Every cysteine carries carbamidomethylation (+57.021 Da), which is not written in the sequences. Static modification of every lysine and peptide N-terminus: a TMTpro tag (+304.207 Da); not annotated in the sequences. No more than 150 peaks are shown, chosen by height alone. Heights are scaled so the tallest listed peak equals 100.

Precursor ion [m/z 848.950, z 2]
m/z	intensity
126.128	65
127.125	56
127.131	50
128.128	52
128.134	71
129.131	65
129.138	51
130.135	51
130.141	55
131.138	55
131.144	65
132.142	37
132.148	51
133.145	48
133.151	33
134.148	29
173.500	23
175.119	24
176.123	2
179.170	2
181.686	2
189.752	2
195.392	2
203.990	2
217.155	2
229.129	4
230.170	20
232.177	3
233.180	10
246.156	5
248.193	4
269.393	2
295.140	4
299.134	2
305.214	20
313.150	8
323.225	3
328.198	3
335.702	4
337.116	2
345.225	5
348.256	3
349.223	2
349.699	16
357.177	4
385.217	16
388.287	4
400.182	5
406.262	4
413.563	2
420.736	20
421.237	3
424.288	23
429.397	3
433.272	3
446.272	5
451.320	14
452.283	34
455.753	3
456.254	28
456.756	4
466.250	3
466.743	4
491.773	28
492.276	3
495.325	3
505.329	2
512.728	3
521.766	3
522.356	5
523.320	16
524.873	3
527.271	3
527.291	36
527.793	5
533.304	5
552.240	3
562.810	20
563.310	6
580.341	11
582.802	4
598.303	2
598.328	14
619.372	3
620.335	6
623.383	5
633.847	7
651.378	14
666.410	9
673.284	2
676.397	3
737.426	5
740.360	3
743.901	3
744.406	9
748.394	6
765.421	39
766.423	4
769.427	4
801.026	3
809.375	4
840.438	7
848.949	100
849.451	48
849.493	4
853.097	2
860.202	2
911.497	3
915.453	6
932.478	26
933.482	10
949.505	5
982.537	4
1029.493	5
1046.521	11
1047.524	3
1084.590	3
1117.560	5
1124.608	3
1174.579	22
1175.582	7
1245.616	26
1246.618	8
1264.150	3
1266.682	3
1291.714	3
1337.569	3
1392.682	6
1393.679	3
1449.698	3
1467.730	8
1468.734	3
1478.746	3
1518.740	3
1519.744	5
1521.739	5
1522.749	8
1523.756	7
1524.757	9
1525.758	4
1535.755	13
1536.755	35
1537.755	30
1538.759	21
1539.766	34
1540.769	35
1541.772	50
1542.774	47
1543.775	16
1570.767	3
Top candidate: FAGANPSQSSTVAR
Confidence: near certain, 99%
Other contenders: none close
Formula: C66[13C]7H118N20[15N]2O24
Explained intensity: 64%
Protein match: Interleukin-1 receptor-associated kinase 1 (Irak1, A0A0G2JYX9)
Residues: 368-381
Protein's organism: Rattus norvegicus
Neutral mass: 1695.885 Da
Stretches of unproven order: P6-S7
Interpreted peaks:
m/z 175.119: y1
m/z 246.156: y2
m/z 345.225: y3
m/z 446.272: y4
m/z 533.304: y5
m/z 620.335: y6
m/z 748.394: y7
m/z 932.478: y9
m/z 466.743: y9^2+
m/z 1046.521: y10
m/z 1117.560: y11
m/z 1174.579: y12
m/z 1245.616: y13
m/z 452.283: b1
m/z 523.320: b2
m/z 580.341: b3
m/z 651.378: b4
m/z 765.421: b5
m/z 949.505: b7
m/z 229.129: y2-17
m/z 328.198: y3-17
m/z 915.453: y9-17
m/z 1029.493: y10-17
m/z 424.288: a1
m/z 495.325: a2
m/z 623.383: a4
m/z 737.426: a5
m/z 840.438: precursor-17^2+
m/z 848.949: precursor^2+
m/z 295.140: int(PSQ-18)
m/z 299.134: int(NPS)
m/z 313.150: int(PSQ)
m/z 400.182: int(PSQS)
m/z 305.214: intact tag
m/z 126.128: reporter
m/z 127.125: reporter
m/z 127.131: reporter
m/z 128.128: reporter
m/z 128.134: reporter
m/z 129.131: reporter
m/z 129.138: reporter
m/z 130.135: reporter
m/z 130.141: reporter
m/z 131.138: reporter
m/z 131.144: reporter
m/z 132.142: reporter
m/z 132.148: reporter
m/z 133.145: reporter
m/z 133.151: reporter
m/z 134.148: reporter
m/z 176.123: y1 isotope
m/z 766.423: b5 isotope
m/z 849.451: precursor^2+ isotope
m/z 933.482: y9 isotope
m/z 1047.524: y10 isotope
m/z 1175.582: y12 isotope
m/z 1246.618: y13 isotope

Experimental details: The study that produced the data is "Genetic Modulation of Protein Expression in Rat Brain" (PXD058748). The sample comes from Rattus norvegicus. Digestion was done with trypsin. Acquired on Orbitrap Fusion with HCD.